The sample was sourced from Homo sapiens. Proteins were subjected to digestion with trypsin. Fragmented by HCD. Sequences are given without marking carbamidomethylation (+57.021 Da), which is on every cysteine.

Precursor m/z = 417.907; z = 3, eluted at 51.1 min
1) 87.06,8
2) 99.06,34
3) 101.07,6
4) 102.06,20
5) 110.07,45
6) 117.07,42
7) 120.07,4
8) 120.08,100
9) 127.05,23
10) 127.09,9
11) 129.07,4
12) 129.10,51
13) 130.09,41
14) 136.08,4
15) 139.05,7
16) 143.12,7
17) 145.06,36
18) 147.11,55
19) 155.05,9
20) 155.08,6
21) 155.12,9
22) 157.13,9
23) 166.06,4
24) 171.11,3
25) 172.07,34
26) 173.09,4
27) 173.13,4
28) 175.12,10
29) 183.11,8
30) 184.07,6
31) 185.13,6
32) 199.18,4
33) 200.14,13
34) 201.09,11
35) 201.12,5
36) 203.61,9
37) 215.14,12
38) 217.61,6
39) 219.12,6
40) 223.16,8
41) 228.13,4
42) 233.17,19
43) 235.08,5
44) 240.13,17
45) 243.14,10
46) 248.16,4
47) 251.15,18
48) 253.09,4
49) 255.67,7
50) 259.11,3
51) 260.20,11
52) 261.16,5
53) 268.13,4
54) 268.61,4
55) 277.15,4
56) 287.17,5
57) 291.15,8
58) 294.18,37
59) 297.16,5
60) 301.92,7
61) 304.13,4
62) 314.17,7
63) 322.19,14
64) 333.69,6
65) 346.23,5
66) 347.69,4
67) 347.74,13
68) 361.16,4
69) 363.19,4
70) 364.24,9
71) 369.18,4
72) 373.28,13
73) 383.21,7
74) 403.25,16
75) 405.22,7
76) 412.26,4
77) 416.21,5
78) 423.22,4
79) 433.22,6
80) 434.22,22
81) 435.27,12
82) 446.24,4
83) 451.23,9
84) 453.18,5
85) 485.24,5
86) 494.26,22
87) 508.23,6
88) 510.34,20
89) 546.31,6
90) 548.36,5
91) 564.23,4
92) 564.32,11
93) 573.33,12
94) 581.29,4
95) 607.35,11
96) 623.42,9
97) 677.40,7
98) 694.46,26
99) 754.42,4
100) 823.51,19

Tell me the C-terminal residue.
Lysine, symbol K.

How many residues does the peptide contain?
The peptide is 12 residues long.

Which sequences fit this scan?
GSGNLEAIHIIK
Probability correct: 99%

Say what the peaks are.
147.11 → y1
129.10 → y1-18
110.07 → Imm-H
117.07 → a2
130.09 → y1-17
145.06 → b2
694.46 → y6
127.05 → b2-18
102.06 → Imm-E
510.34 → y4
823.51 → y7
403.25 → y7-18^2
322.19 → int(AIH)
373.28 → y3
347.74 → y6^2
435.27 → int(AIHI)
260.20 → y2
451.23 → int(EAIH)
364.24 → int(IHI)
623.42 → y5
87.06 → Imm-N
255.67 → y4^2
314.17 → int(LEA)
184.07 → b3-18
412.26 → y7^2
259.11 → int(SGN)
Probably mixed in: M[+15.9949]VNHFIAEFK [z=3] - y2 294.18, y3 423.22, y4 494.26, y5 607.35, y6 754.42